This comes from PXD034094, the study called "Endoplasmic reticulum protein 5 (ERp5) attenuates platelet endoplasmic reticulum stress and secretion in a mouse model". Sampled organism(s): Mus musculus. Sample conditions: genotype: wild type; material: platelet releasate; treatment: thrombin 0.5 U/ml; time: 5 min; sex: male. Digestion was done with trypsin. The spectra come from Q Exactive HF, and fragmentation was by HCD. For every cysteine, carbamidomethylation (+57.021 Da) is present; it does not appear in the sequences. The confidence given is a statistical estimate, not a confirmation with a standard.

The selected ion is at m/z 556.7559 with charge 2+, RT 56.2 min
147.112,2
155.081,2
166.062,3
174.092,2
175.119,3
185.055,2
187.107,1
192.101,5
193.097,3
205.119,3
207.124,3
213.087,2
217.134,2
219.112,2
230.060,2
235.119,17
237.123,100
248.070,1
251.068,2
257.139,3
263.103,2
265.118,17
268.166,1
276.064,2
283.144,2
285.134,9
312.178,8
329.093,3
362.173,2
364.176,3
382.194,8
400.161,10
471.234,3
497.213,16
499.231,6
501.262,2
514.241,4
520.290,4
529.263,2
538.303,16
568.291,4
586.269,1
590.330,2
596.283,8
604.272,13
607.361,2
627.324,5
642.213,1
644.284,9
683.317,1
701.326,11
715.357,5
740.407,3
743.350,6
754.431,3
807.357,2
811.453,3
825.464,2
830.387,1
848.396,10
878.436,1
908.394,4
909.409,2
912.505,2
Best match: TYFPHFDVS [0.98]
Mods: none
Theoretical neutral mass: 1111.4975 Da
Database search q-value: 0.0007
Observed mass: 1111.497 Da
Stretches of unproven order: T1-Y2, H5-D7, V8-S9
Fragment annotation: 205.119 -> y(2), 604.272 -> y(5), 701.326 -> y(6), 848.396 -> y(7), 265.118 -> b(2), 908.394 -> b(7), 187.107 -> y(2)-18, 683.317 -> y(6)-18, 830.387 -> y(7)-18, 237.123 -> a(2), 207.124 -> internal PH-28, 235.119 -> internal PH, 257.139 -> internal HF-28, 263.103 -> internal FD, 285.134 -> internal HF, 362.173 -> internal FDV, 400.161 -> internal HFD, 497.213 -> internal PHFD, 499.231 -> internal HFDV, 596.283 -> internal PHFDV